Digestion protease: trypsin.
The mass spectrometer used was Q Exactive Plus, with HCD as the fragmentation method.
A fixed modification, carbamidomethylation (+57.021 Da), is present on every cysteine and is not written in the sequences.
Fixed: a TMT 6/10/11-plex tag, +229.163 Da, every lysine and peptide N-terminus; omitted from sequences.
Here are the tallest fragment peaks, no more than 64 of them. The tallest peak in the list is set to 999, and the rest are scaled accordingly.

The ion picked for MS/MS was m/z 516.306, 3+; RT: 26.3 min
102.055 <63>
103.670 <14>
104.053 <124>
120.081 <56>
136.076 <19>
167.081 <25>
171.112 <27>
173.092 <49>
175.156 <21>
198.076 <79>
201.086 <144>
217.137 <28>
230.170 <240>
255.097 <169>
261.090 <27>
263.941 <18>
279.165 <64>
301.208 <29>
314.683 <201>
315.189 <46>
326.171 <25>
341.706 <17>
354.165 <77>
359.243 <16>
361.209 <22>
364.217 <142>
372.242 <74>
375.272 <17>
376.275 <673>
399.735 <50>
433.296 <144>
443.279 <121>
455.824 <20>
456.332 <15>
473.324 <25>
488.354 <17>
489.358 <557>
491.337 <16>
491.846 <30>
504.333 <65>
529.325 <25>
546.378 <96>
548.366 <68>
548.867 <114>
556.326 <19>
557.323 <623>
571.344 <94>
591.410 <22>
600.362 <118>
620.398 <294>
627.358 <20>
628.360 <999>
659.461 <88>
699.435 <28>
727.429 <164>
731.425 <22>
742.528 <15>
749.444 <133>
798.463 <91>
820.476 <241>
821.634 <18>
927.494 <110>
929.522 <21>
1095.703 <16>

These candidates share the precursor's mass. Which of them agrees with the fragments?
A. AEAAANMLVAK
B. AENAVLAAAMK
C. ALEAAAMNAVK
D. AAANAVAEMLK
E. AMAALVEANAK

Choice D, AAANAVAEMLK.

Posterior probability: 99%
Annotation:
* 102.055 = imm(E)
* 104.053 = imm(M)
* 171.112 = internal AV
* 173.092 = internal AE-CO
* 201.086 = internal AE
* 230.170 = cleaved tag
* 261.090 = internal EM
* 301.208 = b1
* 359.243 = y1-NH3
* 372.242 = b2
* 376.275 = y1
* 443.279 = b3
* 489.358 = y2
* 529.325 = a4
* 557.323 = b4
* 600.362 = a5
* 620.398 = y3
* 628.360 = b5
* 699.435 = a6
* 727.429 = b6
* 731.425 = y4-H2O
* 749.444 = y4
* 798.463 = b7
* 820.476 = y5